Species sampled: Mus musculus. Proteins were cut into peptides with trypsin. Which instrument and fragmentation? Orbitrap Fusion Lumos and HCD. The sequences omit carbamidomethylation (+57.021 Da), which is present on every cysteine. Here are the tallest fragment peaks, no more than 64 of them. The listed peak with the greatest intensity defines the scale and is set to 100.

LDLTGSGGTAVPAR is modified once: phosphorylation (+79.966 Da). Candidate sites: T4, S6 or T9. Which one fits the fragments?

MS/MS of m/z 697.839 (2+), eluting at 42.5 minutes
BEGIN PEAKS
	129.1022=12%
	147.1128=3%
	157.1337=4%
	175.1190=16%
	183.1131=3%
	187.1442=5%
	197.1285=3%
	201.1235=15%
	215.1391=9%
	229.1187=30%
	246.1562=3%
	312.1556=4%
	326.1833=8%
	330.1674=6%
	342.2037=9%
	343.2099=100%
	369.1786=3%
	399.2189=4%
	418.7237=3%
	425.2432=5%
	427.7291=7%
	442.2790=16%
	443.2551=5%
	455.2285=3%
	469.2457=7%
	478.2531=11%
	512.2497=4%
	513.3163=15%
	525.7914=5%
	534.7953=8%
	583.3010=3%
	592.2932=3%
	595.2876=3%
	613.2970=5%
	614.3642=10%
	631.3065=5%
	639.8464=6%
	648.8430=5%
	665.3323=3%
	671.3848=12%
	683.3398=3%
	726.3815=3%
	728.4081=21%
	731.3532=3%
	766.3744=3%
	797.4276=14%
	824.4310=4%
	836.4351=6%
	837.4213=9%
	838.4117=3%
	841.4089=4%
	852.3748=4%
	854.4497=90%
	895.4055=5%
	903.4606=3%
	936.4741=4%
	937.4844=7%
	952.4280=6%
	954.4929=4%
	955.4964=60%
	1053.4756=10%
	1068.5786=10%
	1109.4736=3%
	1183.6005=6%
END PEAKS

The modification is assigned to S6: LDLTGS[Phospho]GGTAVPAR. A modification at S6 accounts for b4 at 443.2551, y9 at 895.4055 and y10 at 952.4280, whereas one at T4 does not. The fragment evidence, y6 at 614.3642, y7 at 671.3848 and y8 at 728.4081, agrees with S6 but not with T9.

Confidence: 0.99
What each peak is: 175.12 (y1); 187.14 (internal LT-CO); 197.13 (internal VP); 201.12 (a2); 215.14 (internal LT); 229.12 (b2); 246.16 (y2); 312.16 (internal DLT-H2O); 326.18 (y3-NH3); 330.17 (internal DLT); 342.20 (b3); 343.21 (y3); 399.22 (y9-H3PO4 2+); 425.24 (b4-H2O); 427.73 (y10-H3PO4 2+); 442.28 (y4); 443.26 (b4); 478.25 (y11-H3PO4 2+); 513.32 (y5); 534.80 (y12-H3PO4 2+); 614.36 (y6); 671.38 (y7); 683.34 (b8-H3PO4); 728.41 (y8); 797.43 (y9-H3PO4); 854.45 (y10-H3PO4); 895.41 (y9); 952.43 (y10); 954.49 (b11-H3PO4); 955.50 (y11-H3PO4); 1053.48 (y11); 1068.58 (y12-H3PO4); 1183.60 (y13-H3PO4)